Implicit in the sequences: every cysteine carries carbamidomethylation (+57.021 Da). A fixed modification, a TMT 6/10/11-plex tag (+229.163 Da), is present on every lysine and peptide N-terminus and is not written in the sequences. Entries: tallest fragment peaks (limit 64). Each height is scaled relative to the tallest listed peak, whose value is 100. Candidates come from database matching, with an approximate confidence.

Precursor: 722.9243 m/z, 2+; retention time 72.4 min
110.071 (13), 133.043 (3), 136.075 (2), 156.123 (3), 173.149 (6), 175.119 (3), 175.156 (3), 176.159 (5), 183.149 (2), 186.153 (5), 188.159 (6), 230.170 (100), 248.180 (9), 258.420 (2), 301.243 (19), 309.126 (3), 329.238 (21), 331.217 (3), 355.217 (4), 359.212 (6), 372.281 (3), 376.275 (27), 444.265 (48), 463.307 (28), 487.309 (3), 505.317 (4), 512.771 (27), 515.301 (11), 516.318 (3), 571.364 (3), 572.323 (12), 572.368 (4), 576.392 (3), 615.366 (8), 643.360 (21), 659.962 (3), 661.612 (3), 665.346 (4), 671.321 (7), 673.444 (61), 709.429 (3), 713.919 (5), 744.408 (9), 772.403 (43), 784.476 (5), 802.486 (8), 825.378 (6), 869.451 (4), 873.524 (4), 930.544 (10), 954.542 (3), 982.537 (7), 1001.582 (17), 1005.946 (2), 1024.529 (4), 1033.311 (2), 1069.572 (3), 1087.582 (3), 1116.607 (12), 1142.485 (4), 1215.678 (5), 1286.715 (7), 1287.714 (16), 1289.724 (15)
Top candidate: VDAGAEPISK (0.99)
Modifications: only the fixed ones
Matched intensity: 71%
Cleavages seen: 9 of 9
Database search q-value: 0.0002
Source protein: tRNA methyltransferase 10 homolog A (Trmt10a, Q8C1Z8)
Protein positions: 33-42
Neutral mass: 1443.834 Da
Ions assigned: [(230.170, "intact tag"), (673.444, "y4"), (444.265, "b2"), (772.403, "b6"), (463.307, "y2"), (376.275, "y1"), (643.360, "b5"), (329.238, "b1"), (301.243, "a1"), (1001.582, "y8"), (572.323, "b4"), (1116.607, "y9"), (515.301, "b3"), (930.544, "y7"), (744.408, "a6"), (615.366, "a5"), (802.486, "y5"), (982.537, "b8"), (713.919, "precursor-H2O++"), (784.476, "y5-H2O"), (869.451, "b7"), (873.524, "y6"), (487.309, "a3"), (1069.572, "b9"), (576.392, "y3"), (954.542, "a8")]

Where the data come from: The biological source of the sample is Mus musculus. Experimental condition: material: primary lung fibroblasts; tmt channels: control, hypoosmotic, hyperosmotic, low temperature, high temperature (duplicates) mixed in one run. The protease here was trypsin. The instrument was Q Exactive, and the fragmentation method was HCD.